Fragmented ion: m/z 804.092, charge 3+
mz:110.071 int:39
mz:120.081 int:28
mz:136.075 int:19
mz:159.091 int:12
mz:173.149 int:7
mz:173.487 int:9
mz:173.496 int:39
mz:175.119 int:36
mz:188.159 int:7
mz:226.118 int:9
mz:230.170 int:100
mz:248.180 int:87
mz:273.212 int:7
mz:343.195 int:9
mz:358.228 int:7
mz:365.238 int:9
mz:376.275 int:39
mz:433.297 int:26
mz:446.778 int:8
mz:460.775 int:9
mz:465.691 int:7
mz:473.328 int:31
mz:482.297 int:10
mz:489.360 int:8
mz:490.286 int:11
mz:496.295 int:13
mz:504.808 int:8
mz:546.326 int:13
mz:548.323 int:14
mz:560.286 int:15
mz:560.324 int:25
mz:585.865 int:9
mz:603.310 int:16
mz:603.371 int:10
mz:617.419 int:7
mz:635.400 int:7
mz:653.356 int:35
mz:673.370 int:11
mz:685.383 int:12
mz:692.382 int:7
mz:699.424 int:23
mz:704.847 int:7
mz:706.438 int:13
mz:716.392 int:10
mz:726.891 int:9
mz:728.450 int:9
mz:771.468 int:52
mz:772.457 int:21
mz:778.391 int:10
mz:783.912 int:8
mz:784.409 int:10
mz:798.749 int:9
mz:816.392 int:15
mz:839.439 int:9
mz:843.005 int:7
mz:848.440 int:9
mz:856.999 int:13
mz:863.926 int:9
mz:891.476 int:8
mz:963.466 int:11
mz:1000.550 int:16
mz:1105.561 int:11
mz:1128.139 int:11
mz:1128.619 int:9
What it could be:
1. [TMT6plex]-FTIENEGTYTVQIHDGK[TMT6plex] (prob. 90%)
Modified residues: a TMT 6/10/11-plex tag on the N-terminus and a TMT 6/10/11-plex tag on K17
Formula: C102[13C]8H170N24[15N]2O34
Matched intensity: 26%
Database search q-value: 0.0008
Observed mass: 2409.254 Da
Order not fixed by the main ion series: F1-I13
Annotated peaks:
110.071 → imm. H
120.081 → imm. F
136.075 → imm. Y
230.170 → whole tag
343.195 → y4^2+
376.275 → y1
433.297 → y2
548.323 → y3
685.383 → y4
Probable second peptide in the scan: [TMT6plex]-AGSDLVLDAAVGGK[TMT6plex]PEPK[TMT6plex] [z=3] - b2 358.228, y2 473.328, b4 560.286, b5 673.370, y4 699.424, b8 1000.550

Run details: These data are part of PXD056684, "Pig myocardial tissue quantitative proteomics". Sample species: Sus scrofa domesticus. Sample conditions: strain: Large White; material: myocardial tissue. The peptides result from digestion with trypsin. Note that the data were acquired on Orbitrap Fusion with HCD fragmentation.